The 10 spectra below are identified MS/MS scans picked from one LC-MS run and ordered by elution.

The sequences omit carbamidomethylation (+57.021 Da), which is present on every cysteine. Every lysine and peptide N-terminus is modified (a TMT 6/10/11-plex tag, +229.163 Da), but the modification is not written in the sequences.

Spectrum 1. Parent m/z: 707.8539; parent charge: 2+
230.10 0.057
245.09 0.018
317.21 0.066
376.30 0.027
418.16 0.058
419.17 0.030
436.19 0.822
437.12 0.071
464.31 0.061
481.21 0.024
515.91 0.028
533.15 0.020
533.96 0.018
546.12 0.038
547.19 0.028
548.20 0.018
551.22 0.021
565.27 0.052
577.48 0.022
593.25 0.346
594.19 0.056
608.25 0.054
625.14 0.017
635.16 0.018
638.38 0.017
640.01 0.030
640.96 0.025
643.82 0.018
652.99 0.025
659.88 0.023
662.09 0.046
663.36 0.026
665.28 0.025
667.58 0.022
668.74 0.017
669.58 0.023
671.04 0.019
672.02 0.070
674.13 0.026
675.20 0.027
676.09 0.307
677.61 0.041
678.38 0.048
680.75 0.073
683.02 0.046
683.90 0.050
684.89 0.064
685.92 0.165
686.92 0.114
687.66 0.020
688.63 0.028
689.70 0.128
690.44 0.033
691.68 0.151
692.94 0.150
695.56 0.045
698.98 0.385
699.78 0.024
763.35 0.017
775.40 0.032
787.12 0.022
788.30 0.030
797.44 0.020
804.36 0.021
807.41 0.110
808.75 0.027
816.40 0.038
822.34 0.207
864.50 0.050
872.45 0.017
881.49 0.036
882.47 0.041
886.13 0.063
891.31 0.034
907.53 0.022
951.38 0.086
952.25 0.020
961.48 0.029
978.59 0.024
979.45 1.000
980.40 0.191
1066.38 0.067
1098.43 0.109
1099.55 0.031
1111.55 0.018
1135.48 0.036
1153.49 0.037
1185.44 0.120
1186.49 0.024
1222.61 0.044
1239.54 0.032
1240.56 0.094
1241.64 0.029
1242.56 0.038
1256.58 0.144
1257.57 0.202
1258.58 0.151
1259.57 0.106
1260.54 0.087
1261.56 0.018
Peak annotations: 551.22 = y5; 608.25 = y6; 822.34 = y8; 951.38 = y9; 1098.43 = y10; 317.21 = b1; 464.31 = b2; 593.25 = b3; 807.41 = b5; 864.50 = b6; 979.45 = b7; 1066.38 = b8; 1153.49 = b9; 1240.56 = b10; 418.16 = y4-18; 533.15 = y5-18; 804.36 = y8-18; 961.48 = b7-18; 1135.48 = b9-18; 1222.61 = b10-18; 565.27 = a3; 678.38 = a4; 436.19 = y4 or a2; 698.98 = precursor-18^2+; 594.19 = b3 M+1; 952.25 = y9 M+1; 980.40 = b7 M+1; 1099.55 = y10 M+1; 1241.64 = b10 M+1
Top hit: SFELTGDSSSR (0.99)
Elemental formula: C56[13C]4H96N15[15N]O23; Neutral mass: 1413.693 Da

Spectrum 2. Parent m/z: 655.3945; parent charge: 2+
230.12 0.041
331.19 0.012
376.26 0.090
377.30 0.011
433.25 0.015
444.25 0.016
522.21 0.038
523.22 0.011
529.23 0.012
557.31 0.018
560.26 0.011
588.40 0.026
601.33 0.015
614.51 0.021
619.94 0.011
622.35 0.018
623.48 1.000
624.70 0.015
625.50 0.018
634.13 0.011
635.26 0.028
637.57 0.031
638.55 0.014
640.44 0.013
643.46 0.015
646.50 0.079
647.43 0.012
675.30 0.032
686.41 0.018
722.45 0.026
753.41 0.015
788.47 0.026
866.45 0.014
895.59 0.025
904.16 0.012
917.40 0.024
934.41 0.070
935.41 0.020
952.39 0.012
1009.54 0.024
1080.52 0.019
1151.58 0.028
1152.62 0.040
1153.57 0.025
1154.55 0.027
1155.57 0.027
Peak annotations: 376.26 = y1; 934.41 = b6; 646.50 = precursor-18^2+; 377.30 = y1 M+1; 935.41 = b6 M+1
Top hit: TIIETM[Oxidation]K (0.90)
Elemental formula: C52[13C]8H106N10[15N]2O17S; Neutral mass: 1308.774 Da

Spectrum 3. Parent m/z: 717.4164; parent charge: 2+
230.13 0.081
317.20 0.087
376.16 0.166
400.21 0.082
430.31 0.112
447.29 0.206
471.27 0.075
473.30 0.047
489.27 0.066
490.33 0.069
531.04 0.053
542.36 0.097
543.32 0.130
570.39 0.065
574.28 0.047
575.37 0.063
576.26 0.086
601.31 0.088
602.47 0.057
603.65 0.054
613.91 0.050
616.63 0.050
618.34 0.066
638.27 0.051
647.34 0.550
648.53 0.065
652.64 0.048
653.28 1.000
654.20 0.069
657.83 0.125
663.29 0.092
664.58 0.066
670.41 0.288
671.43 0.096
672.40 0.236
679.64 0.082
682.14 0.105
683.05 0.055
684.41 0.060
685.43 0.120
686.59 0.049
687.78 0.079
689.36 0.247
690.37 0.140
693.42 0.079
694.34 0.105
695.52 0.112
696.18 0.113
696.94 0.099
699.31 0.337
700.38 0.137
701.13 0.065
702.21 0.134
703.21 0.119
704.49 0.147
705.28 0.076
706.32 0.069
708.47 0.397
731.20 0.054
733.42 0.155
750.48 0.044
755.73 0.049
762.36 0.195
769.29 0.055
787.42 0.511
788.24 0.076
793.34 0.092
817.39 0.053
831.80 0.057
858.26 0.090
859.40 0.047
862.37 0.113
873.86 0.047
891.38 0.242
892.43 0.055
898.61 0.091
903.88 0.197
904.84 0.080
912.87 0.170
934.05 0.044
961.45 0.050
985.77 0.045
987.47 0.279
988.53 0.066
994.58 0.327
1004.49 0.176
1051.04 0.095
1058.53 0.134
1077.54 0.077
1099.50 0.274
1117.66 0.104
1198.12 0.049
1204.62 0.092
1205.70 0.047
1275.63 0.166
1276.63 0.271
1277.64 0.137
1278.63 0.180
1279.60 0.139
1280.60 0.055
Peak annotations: 376.16 = y1; 447.29 = y2; 576.26 = y3; 647.34 = y4; 762.36 = y5; 891.38 = y6; 1004.49 = y7; 1117.66 = y8; 317.20 = b1; 430.31 = b2; 543.32 = b3; 672.40 = b4; 787.42 = b5; 987.47 = b7; 1058.53 = b8; 769.29 = b5-18; 708.47 = precursor-18^2+; 648.53 = y4 M+1; 788.24 = b5 M+1; 892.43 = y6 M+1; 988.53 = b7 M+1
Top hit: SLLEDAEAK (0.99)
Elemental formula: C57[13C]8H110N12[15N]2O21; Neutral mass: 1432.818 Da

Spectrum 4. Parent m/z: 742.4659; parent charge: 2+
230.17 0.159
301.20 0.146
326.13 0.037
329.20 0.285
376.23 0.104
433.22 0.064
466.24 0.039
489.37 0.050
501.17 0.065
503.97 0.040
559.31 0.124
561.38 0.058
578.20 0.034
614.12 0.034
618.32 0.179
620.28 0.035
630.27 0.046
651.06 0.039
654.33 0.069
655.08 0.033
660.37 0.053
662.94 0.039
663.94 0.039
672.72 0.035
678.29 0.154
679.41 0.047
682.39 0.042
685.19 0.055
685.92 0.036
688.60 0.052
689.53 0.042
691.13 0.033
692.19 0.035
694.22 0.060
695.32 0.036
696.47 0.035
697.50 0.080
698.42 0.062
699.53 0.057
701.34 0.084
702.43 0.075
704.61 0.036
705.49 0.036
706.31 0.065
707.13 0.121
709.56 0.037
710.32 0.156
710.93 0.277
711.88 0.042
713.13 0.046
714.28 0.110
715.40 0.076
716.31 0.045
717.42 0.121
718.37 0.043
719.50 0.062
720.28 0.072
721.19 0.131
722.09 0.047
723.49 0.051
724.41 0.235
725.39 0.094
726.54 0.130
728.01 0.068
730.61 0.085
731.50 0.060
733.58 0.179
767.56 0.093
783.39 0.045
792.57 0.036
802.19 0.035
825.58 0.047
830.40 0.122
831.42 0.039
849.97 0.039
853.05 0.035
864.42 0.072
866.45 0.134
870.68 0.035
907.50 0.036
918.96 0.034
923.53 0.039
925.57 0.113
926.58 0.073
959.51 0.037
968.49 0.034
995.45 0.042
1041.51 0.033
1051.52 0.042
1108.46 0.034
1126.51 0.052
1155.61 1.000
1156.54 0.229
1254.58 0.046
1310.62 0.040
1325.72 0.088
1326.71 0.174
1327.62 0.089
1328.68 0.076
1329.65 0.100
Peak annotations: 376.23 = y1; 433.22 = y2; 561.38 = y3; 618.32 = y4; 717.42 = y5; 830.40 = y6; 959.51 = y7; 1155.61 = y9; 329.20 = b1; 654.33 = b4; 767.56 = b5; 866.45 = b6; 923.53 = b7; 1051.52 = b8; 301.20 = a1; 733.58 = precursor-18^2+; 718.37 = y5 M+1; 831.42 = y6 M+1; 1156.54 = y9 M+1
Top hit: VPVEIVGQGK (0.99)
Elemental formula: C62[13C]8H120N14[15N]2O18; Neutral mass: 1482.917 Da

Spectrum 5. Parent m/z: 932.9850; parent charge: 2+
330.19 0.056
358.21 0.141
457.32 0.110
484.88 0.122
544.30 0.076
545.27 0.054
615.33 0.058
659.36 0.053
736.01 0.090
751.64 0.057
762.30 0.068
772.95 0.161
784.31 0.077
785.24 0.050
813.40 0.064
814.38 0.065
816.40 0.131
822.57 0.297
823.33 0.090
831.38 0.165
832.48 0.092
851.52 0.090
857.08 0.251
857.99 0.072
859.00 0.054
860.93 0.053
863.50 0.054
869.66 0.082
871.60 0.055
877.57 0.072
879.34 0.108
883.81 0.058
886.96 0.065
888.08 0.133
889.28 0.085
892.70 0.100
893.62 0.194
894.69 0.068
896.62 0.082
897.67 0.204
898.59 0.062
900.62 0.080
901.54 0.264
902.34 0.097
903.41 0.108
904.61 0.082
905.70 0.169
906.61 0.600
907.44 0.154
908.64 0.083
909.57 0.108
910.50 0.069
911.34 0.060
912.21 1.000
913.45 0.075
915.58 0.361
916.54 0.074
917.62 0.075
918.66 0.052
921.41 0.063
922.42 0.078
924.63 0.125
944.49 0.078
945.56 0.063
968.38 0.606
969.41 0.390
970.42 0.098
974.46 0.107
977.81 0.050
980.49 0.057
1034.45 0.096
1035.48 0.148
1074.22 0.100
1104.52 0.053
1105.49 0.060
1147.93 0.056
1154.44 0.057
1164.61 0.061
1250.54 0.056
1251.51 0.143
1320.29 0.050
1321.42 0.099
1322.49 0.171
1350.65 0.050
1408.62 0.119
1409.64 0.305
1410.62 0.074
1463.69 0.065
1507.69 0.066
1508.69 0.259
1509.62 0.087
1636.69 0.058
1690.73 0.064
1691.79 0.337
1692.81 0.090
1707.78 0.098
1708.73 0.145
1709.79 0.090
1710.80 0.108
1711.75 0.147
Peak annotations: 921.41 = y8; 1034.45 = y9; 1250.54 = y11; 1321.42 = y12; 1408.62 = y13; 1507.69 = y14; 358.21 = b1; 457.32 = b2; 544.30 = b3; 615.33 = b4; 831.38 = b6; 944.49 = b7; 1104.52 = b8; 1690.73 = b14; 903.41 = y8-18; 813.40 = b6-18; 814.38 = b6-17; 330.19 = a1; 832.48 = b6 M+1
Top hit: QVSASELCTSGILDR (0.90)
Elemental formula: C74[13C]4H134N21[15N]O28S; Neutral mass: 1863.955 Da

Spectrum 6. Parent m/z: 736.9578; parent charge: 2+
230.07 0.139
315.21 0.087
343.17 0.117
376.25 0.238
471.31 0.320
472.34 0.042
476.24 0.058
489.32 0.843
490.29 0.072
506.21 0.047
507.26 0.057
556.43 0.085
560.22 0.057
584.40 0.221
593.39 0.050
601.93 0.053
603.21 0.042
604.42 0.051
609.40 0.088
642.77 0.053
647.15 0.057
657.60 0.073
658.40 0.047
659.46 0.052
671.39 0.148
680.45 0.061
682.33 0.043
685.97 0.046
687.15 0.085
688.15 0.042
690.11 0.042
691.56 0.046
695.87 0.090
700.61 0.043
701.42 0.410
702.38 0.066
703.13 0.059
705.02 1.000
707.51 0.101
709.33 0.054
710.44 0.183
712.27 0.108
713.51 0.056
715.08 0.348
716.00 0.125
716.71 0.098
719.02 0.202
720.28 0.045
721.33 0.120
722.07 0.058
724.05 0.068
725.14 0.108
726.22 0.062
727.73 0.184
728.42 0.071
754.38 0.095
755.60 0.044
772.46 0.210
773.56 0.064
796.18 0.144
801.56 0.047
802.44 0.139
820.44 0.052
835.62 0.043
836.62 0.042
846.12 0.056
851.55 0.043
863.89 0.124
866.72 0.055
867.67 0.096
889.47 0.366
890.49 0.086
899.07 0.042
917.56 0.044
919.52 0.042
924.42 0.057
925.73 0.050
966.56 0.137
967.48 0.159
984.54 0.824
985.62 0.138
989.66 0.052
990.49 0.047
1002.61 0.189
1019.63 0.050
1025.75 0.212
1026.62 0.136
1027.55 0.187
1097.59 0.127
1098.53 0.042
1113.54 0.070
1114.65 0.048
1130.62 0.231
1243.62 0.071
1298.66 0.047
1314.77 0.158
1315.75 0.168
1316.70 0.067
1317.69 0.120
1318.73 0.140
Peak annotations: 376.25 = y1; 489.32 = y2; 604.42 = y3; 701.42 = y4; 802.44 = y5; 889.47 = y6; 1002.61 = y7; 1130.62 = y8; 343.17 = b1; 471.31 = b2; 584.40 = b3; 671.39 = b4; 772.46 = b5; 984.54 = b7; 1097.59 = b8; 1113.54 = y8-17; 754.38 = b5-18; 851.55 = b6-18; 966.56 = b7-18; 967.48 = b7-17; 315.21 = a1; 556.43 = a3; 490.29 = y2 M+1; 702.38 = y4 M+1; 773.56 = b5 M+1; 890.49 = y6 M+1; 985.62 = b7 M+1; 1098.53 = b8 M+1; 1114.65 = y8-17 M+1
Top hit: LQISTPDIK (0.99)
Elemental formula: C61[13C]8H119N13[15N]2O19; Neutral mass: 1471.901 Da

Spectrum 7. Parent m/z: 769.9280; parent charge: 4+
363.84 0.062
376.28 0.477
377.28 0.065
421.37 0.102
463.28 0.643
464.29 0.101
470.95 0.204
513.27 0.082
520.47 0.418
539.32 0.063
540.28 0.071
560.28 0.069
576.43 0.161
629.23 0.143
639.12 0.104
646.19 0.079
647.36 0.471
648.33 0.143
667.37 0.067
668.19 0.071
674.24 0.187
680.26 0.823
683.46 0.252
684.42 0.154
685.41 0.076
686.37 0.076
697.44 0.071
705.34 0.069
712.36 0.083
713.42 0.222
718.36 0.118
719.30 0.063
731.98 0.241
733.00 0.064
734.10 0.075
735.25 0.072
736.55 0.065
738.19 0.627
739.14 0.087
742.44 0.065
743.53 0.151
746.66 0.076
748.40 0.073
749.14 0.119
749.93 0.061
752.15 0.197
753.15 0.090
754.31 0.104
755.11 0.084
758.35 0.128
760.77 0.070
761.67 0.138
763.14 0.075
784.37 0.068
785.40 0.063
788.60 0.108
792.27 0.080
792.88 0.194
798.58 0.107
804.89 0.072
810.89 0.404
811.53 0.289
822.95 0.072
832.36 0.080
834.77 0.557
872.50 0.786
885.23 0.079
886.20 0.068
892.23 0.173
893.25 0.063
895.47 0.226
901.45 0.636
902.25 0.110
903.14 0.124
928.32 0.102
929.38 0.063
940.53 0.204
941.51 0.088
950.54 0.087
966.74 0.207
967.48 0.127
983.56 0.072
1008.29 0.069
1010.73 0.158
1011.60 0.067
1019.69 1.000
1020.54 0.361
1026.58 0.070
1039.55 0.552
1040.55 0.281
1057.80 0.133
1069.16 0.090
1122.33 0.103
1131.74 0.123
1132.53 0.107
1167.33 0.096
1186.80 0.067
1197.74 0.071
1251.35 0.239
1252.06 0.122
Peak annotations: 376.28 = y1; 463.28 = y2; 576.43 = y3; 705.34 = y4; 892.23 = y13^2+; 1019.69 = y16^2+; 680.26 = y16^3+; 1069.16 = y17^2+; 1167.33 = y19^2+; 810.89 = y20^3+; 560.28 = b4; 647.36 = b5; 940.53 = b8; 1039.55 = b9; 520.47 = b9^2+; 712.36 = b13^2+; 903.14 = b16^2+; 1008.29 = b18^2+; 1057.80 = b19^2+; 1122.33 = b20^2+; 1186.80 = b21^2+; 1251.35 = b22^2+; 377.28 = y1 M+1; 464.29 = y2 M+1; 648.33 = b5 M+1; 941.51 = b8 M+1; 1040.55 = b9 M+1
Top hit: TSAASPPVVPSAEQPRPIVEEELSK (0.99)
Elemental formula: C130[13C]8H228N32[15N]2O44; Neutral mass: 3075.683 Da

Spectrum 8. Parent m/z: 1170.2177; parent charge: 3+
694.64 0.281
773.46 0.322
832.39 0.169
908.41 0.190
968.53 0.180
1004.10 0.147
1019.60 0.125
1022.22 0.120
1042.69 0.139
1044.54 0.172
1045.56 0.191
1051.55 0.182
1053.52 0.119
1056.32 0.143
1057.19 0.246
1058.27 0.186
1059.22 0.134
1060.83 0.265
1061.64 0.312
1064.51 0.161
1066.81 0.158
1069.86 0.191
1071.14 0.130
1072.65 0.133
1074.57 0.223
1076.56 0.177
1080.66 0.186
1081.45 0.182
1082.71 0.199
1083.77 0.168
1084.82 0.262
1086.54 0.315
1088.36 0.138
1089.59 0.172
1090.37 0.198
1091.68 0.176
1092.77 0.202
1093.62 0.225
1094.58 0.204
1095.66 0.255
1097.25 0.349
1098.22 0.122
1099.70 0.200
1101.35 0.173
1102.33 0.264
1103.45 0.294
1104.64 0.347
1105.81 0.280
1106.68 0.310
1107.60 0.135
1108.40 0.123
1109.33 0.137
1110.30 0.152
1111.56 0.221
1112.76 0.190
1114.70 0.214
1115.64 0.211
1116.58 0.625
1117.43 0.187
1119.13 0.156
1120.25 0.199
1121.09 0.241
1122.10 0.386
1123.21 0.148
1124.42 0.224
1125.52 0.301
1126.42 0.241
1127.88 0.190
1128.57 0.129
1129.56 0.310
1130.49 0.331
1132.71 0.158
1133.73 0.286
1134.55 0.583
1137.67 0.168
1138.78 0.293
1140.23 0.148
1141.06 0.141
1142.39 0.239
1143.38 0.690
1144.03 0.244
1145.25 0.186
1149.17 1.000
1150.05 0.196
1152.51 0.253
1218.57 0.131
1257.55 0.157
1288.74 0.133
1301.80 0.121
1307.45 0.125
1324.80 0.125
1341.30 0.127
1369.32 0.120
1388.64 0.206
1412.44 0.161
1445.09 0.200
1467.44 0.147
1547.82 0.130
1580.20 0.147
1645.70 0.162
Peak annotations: 1388.64 = y10; 1645.70 = y13; 1061.64 = y17^2+; 1119.13 = y18^2+; 773.46 = b6; 1143.38 = b10; 1125.52 = b10-18; 832.39 = b14^2+ or a7; 1126.42 = b10-18 M+1
Top hit: RGTGGDSGPEEDYLSLGAEACNFM[Oxidation]QSSAK (0.90)
Elemental formula: C140[13C]8H232N38[15N]2O54S2; Neutral mass: 3507.631 Da

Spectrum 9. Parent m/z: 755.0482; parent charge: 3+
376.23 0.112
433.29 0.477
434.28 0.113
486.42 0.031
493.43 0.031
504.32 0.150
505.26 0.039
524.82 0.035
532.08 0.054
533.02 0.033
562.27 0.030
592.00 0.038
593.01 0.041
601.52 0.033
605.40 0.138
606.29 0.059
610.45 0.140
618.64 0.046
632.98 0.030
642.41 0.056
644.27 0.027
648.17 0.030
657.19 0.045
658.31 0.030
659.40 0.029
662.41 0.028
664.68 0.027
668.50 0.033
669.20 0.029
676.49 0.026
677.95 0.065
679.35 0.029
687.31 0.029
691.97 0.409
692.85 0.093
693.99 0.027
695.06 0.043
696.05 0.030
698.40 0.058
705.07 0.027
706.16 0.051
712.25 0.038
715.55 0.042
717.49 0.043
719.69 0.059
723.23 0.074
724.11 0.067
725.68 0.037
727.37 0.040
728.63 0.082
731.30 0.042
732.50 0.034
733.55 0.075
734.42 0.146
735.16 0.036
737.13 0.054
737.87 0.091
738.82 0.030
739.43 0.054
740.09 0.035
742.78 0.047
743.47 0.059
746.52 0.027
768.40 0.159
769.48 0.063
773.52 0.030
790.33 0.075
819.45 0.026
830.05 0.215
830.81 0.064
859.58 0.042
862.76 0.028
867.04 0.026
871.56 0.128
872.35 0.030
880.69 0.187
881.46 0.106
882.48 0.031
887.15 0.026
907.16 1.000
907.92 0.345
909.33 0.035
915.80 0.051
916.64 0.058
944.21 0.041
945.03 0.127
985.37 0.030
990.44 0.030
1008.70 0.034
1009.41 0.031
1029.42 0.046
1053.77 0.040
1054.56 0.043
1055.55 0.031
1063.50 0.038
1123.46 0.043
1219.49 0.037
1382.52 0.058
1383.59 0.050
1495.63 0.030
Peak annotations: 376.23 = y1; 433.29 = y2; 504.32 = y3; 605.40 = y4; 768.40 = y5; 881.46 = y6; 737.87 = y12^2+; 790.33 = b6; 990.44 = b8; 1219.49 = b11; 610.45 = b11^2+; 1382.52 = b12; 691.97 = b12^2+; 1495.63 = b13; 830.05 = b14^2+; 880.69 = b15^2+; 728.63 = y12-18^2+; 871.56 = b15-18^2+; 907.16 = b16-18^2+; 434.28 = y2 M+1; 505.26 = y3 M+1; 606.29 = y4 M+1; 769.48 = y5 M+1; 882.48 = y6 M+1; 1383.59 = b12 M+1
Top hit: GDADAMSLDGGYIYTAGK (0.99)
Elemental formula: C93[13C]8H157N21[15N]2O33S; Neutral mass: 2262.123 Da

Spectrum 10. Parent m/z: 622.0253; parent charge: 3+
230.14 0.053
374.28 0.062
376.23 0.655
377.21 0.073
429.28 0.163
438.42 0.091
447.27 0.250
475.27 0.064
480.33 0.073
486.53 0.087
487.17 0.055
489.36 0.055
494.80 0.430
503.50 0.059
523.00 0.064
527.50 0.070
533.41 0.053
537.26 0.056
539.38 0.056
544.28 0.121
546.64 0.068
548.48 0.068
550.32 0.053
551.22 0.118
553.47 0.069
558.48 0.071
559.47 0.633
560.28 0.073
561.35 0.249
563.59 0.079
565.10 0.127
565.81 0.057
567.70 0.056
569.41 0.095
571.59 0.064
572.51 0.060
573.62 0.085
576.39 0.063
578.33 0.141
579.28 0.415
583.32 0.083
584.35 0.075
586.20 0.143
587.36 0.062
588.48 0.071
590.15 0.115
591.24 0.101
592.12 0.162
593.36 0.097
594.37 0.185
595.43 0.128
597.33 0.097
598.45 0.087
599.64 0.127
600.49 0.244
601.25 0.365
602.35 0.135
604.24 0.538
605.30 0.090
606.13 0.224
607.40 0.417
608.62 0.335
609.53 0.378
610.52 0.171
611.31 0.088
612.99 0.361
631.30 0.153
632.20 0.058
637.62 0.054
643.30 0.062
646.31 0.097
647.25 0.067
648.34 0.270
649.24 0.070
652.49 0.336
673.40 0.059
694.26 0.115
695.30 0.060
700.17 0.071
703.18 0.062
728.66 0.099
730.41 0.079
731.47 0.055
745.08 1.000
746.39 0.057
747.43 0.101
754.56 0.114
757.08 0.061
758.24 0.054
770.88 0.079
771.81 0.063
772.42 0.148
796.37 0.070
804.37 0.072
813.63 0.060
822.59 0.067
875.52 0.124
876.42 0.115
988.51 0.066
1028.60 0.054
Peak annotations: 376.23 = y1; 447.27 = y2; 561.35 = y3; 648.34 = y4; 747.43 = y5; 590.15 = b3; 804.37 = b5; 875.52 = b6; 438.42 = b6^2+; 988.51 = b7; 494.80 = b7^2+; 559.47 = b8^2+; 652.49 = b10^2+; 745.08 = b12^2+; 544.28 = y3-17; 631.30 = y4-17; 429.28 = y2-18 or b6-18^2+; 377.21 = y1 M+1; 632.20 = y4-17 M+1; 649.24 = y4 M+1
Top hit: SLCLTALEVSNAK (0.99)
Elemental formula: C75[13C]8H144N18[15N]2O25S; Neutral mass: 1863.054 Da

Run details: Derived from Mus musculus. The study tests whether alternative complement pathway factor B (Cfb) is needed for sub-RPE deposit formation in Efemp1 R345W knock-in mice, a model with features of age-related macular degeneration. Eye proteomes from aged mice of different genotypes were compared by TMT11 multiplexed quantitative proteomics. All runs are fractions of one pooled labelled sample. Proteolysis: trypsin. Which instrument and fragmentation? Orbitrap Fusion Lumos and CID. Fragment tolerance: 0.5 m/z.